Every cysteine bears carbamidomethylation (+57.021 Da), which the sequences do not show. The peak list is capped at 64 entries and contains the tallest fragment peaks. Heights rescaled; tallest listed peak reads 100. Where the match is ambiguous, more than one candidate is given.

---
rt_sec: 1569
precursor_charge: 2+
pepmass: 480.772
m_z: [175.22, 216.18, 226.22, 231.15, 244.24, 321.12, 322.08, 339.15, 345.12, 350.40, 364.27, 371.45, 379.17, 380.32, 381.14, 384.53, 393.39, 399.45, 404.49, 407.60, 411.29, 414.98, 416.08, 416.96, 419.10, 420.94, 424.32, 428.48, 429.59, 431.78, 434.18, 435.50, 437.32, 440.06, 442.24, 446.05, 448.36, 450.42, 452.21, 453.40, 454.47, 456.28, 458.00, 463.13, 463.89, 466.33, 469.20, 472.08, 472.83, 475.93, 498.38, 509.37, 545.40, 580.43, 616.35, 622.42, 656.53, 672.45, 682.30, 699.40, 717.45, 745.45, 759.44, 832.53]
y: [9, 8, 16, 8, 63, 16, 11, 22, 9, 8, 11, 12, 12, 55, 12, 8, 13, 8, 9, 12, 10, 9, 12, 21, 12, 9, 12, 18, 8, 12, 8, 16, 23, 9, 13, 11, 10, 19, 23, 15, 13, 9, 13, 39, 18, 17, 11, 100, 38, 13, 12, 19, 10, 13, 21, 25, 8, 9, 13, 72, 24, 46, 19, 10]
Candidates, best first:
#1 SNHLKHPK: 99%
PTMs: none
Molecular formula: C42H69N15O11
Calculated monoisotopic mass: 959.5301 Da
Share of listed intensity explained: 41%
Bond coverage: 6 of 7
Source protein: Soluble lamin-associated protein of 75 kDa isoform X1 (FAM169A, A0A6J0UNI9)
Organism: Pogona vitticeps
Precursor neutral mass: 959.529 Da
Residues the ladder does not order: P7-K8
Labelled peaks: y2 (244.24), b3-H2O (321.12), b3 (339.15), y6++ (380.32), b4-H2O (434.18), y7++ (437.32), b4 (452.21), parent-H2O++ (472.08), y4 (509.37), b5 (580.43), y5 (622.42), b6-H2O (699.40), b6 (717.45), y6 (759.44)

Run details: This one is from Pogona vitticeps. Proteins were subjected to digestion with trypsin. Note that the instrument was Orbitrap Fusion Lumos. MS2 resolution: low (0.5 m/z tolerance).